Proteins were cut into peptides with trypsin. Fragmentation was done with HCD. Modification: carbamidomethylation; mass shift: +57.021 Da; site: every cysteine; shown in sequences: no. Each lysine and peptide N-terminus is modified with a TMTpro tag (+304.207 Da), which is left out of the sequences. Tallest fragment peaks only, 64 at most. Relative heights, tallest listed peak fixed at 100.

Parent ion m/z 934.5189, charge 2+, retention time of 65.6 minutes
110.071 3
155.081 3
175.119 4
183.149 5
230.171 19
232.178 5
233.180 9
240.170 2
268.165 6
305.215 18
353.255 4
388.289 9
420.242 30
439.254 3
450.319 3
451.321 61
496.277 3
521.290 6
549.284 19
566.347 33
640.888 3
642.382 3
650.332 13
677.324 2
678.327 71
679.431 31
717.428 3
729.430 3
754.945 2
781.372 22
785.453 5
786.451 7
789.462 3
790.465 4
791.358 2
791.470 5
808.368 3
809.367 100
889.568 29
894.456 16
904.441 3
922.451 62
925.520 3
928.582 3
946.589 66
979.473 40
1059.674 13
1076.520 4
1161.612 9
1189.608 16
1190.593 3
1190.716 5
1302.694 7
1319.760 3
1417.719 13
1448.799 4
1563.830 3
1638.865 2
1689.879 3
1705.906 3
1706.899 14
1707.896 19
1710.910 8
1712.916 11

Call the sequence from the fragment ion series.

Precursor (2+) at m/z 934.5189: neutral mass 1867.023 Da.

Reading from the C-terminal end, the y series starts at water plus a proton (19.018):
y1 451.321: +432.303 = K(+304.21)
y2 566.347: +115.026 = D
y3 679.431: +113.084 = L/I
y5 889.568: +210.137 = a gap, perhaps L/I + P
y6 946.589: +57.021 = G
y7 1059.674: +113.085 = L/I
y8 1190.716: +131.042 = M
y9 1319.760: +129.044 = E
y10 1448.799: +129.039 = E
From the last y ion up to MH+: 419.23 = D with the terminal +304.21

b series (read from the N-terminus; start 1.007, a proton):
b1 420.242: +419.235 = D with the terminal +304.21
b2 549.284: +129.042 = E
b3 678.327: +129.043 = E
b4 809.367: +131.040 = M
b5 922.451: +113.084 = L/I
b6 979.473: +57.022 = G
b7 1076.520: +97.047 = P
b8 1189.608: +113.088 = L/I
b9 1302.694: +113.086 = L/I
b10 1417.719: +115.025 = D
From the last b ion to the whole peptide (MH+, less water): 432.30 = K(+304.21)

DEEMIGPIIDK matches; calculated mass 1867.026 Da. The ladders do not distinguish L from I.

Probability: 99%
Annotation: 155.081 = internal GP; 268.165 = internal IGP; 305.215 = whole tag; 420.242 = b1+; 439.254 = internal PIID; 451.321 = y1+; 521.290 = a2+; 549.284 = b2+; 566.347 = y2+; 650.332 = a3+; 678.327 = b3+; 679.431 = y3+; 781.372 = a4+; 791.358 = b4-H2O+; 809.367 = b4+; 889.568 = y5+; 894.456 = a5+; 904.441 = b5-H2O+; 922.451 = b5+; 925.520 = precursor-H2O++; 928.582 = y6-H2O+; 946.589 = y6+; 979.473 = b6+; 1059.674 = y7+; 1076.520 = b7+; 1161.612 = a8+; 1189.608 = b8+; 1190.716 = y8+; 1302.694 = b9+; 1319.760 = y9+; 1417.719 = b10+; 1448.799 = y10+